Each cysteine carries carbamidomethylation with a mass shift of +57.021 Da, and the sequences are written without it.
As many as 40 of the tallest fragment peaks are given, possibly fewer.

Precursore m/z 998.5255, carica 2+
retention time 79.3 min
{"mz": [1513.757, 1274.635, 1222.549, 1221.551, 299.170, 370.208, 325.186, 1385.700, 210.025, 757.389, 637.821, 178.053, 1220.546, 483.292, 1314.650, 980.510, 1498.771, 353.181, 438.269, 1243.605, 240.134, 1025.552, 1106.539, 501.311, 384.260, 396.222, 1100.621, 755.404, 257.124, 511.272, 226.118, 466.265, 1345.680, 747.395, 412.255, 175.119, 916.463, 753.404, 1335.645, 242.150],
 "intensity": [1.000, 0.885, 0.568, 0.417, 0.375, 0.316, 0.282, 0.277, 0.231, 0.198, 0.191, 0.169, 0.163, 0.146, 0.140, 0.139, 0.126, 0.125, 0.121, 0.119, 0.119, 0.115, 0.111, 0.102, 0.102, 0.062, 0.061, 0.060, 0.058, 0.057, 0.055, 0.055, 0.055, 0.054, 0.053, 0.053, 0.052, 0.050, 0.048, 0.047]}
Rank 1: IQQQIAAQQAYHDNLVR
Match confidence: 0.99
From protein: GH19142p (Dmel\CG17549, Q9VIX6); Position in protein: 139-155; Precursor neutral mass: 1995.036 Da
Peak identities:
mz,ion
175.119,y1+
242.150,b2+
353.181,b3-NH3+
370.208,b3+
501.311,y4+
753.404,y6+
916.463,y7+
1243.605,y10+
1314.650,y11+
1385.700,y12+
1498.771,y13+
Likely also present: IANLAPAAPAGGSSAAASASAAAK (2+, m/z 998.53): b3+ 299.170, b4+ 412.255, b5+ 483.292, y9+ 747.395, y14+ 1106.539, y16+ 1274.635, y19+ 1513.757

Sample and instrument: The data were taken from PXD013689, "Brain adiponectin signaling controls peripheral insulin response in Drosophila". The specimen is from Drosophila melanogaster. Sample conditions: material: whole larvae lysate; extract: anti-Myc immunoprecipitation. Proteins were subjected to digestion with trypsin. Mass spectrometer: Q Exactive.